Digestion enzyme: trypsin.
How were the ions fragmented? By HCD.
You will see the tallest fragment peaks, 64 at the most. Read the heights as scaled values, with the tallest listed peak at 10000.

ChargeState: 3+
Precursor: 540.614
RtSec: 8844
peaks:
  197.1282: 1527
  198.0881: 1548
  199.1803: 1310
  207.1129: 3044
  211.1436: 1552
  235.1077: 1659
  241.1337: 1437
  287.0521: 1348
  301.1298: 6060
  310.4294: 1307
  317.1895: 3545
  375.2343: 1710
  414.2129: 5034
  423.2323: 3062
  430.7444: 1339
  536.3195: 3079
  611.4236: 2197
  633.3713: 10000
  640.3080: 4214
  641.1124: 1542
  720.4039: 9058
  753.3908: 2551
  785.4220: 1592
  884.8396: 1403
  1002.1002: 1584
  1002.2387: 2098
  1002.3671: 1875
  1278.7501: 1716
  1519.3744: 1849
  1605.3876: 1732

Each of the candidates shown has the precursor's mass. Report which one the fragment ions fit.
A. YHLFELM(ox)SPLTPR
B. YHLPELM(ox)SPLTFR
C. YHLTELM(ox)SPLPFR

Answer: B
Matched b and y ions per candidate: 2 for A, 9 for B and 2 for C.

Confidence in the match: 99%
Ions assigned:
| m/z | ion |
|---|---|
| 211.1436 | LP internal |
| 301.1298 | b2 |
| 317.1895 | y5++ |
| 414.2129 | b3 |
| 423.2323 | y3 |
| 536.3195 | y4 |
| 633.3713 | y5 |
| 640.3080 | b5 |
| 720.4039 | y6 |
| 753.3908 | b6 |